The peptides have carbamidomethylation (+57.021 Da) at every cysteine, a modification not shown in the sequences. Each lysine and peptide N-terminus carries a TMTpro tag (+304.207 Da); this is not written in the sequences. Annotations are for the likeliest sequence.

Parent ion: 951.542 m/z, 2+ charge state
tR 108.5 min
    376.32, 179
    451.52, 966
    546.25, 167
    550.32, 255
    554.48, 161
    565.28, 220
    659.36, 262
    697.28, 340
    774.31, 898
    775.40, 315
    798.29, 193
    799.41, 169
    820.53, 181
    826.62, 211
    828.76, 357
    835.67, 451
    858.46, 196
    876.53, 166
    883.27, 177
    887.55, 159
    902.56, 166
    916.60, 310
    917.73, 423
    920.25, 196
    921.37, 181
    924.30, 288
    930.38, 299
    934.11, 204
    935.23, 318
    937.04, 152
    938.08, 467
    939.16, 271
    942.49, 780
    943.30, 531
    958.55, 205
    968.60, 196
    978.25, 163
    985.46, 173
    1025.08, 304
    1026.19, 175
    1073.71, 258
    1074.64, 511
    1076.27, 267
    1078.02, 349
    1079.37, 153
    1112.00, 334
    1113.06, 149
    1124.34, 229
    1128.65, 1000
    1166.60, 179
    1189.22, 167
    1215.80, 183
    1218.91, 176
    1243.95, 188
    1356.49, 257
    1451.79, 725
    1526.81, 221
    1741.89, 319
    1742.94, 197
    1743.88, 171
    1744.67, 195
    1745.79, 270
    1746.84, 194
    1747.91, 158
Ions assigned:
* 451.52 = y1 +K
* 550.32 = y2 +V
* 697.28 = y3 +F
* 828.76 = y4 +M
* 1128.65 = y6 +WN
* 1526.81 = y10
* 376.32 = b1 +A
* 546.25 = b3 +GL
* 659.36 = b4 +I
* 774.31 = b5 +D
* 1074.64 = b7 +WN
* 1451.79 = b10 +MFV
* 775.40 = b5 iso1
Match: AGLIDWNMFVK (very high, 99%)
Modifications: only the fixed ones; Molecular formula: C77[13C]14H142N16[15N]4O21S; Theoretical neutral mass: 1901.0730 Da; Bonds covered: 8 of 10; Organism: Homo sapiens; Precursor neutral mass: 1901.069 Da; Residues whose order the peaks leave open: G2-L3, W6-N7

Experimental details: Species sampled: Homo sapiens. Sample conditions: material: cultured cells; health: pancreatic ductal adenocarcinoma (KRAS mutant); extract: total peptides (global proteome); multiplexed conditions: SCH772984 1 uM vs vehicle (DMSO), 1 h and 24 h; fraction: 8. Digestion protease: trypsin. Acquired on Orbitrap Fusion Lumos with CID. The fragment scans are low resolution (about ±0.5 m/z).